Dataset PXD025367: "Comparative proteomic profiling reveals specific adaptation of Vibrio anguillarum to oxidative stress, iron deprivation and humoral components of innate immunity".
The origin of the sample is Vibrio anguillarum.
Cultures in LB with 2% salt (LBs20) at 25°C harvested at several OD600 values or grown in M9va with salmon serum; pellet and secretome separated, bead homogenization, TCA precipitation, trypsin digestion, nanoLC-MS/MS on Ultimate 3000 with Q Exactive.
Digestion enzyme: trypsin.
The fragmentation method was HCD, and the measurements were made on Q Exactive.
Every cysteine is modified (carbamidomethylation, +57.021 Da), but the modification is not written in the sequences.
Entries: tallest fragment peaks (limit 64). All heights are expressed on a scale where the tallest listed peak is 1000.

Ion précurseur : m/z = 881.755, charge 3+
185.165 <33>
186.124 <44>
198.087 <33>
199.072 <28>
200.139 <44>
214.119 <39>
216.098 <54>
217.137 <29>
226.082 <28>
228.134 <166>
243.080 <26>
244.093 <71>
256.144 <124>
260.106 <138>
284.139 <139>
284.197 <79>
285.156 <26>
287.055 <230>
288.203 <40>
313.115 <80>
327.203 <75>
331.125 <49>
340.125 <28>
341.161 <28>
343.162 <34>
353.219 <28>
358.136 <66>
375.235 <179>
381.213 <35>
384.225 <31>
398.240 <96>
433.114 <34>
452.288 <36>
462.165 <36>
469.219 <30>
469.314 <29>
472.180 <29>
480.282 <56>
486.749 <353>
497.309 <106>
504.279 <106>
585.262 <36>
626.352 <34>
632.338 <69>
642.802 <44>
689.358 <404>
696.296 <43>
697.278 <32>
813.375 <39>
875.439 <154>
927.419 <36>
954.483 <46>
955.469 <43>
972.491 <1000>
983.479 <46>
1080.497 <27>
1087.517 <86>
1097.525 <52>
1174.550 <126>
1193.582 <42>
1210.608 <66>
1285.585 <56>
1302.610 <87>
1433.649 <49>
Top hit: AVLNVENNENLMQSDPWGQESIR
Assignment confidence: 0.99
Modified residues: none
Share of listed intensity explained: 88%
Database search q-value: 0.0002
Source protein: Phosphoenolpyruvate carboxylase (ppc, A0AAW4BCB9)
Taxon: Vibrio anguillarum
Neutral mass: 2642.243 Da
Order taken from the database: A1-L3, N7-E9, I22-R23
Peak annotations: 972.491 (y8); 689.358 (y6); 486.749 (y8^2); 375.235 (y3); 228.134 (internal LN); 875.439 (y7); 284.139 (internal PW); 260.106 (internal MQ); 1174.550 (y10); 256.144 (internal PW-CO); 504.279 (y4); 497.309 (b5); 398.240 (b4); 1302.610 (y11); 1087.517 (y9); 313.115 (internal QSD-H2O); 284.197 (b3); 327.203 (internal VLN); 244.093 (internal EN); 632.338 (y5); 1210.608 (b11); 358.136 (internal ENN); 1285.585 (y11-NH3); 480.282 (b5-NH3); 216.098 (internal QS); 1097.525 (b10); 1433.649 (y12); 331.125 (internal QSD); 983.479 (b9); 954.483 (y8-H2O); 200.139 (internal LN-CO); 186.124 (internal NV-CO); 642.802 (y11-H2O^2); 955.469 (y8-NH3); 1193.582 (b11-NH3); 288.203 (y2); 214.119 (internal NV); 462.165 (internal MQSD); 381.213 (b4-NH3); 626.352 (b6); 343.162 (internal NVE); 198.087 (internal QS-H2O); 469.219 (internal PWGQ); 472.180 (internal NNEN); 469.314 (a5); 226.082 (internal EN-H2O); 341.161 (internal PWG); 340.125 (internal ENN-H2O); 1080.497 (b10-NH3)